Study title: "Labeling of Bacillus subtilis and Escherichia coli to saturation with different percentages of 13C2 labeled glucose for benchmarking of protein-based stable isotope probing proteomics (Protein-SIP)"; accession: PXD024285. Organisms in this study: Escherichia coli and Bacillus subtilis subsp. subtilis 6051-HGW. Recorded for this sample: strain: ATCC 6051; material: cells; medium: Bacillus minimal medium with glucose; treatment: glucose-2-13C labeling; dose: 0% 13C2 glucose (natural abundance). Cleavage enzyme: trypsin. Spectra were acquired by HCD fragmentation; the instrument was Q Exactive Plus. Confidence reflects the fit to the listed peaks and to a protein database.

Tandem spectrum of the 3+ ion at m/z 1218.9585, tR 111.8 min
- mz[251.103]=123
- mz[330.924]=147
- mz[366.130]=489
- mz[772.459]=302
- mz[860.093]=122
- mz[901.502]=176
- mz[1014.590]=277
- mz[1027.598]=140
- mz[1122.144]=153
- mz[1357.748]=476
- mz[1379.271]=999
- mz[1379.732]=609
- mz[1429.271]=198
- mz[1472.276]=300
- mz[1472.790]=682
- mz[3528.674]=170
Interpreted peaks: y7 = 772.459, y8 = 901.502, y9 = 1014.590, y12 = 1357.748, y28²⁺ = 1472.276, b2 = 251.103, b3 = 366.130, y28²⁺ iso1 = 1472.790
Proposed peptides:
1) SYDFAQSVATDEVLKSDTVGAITEILEPVKETAK (confidence 60%)
Measured neutral mass: 3653.854 Da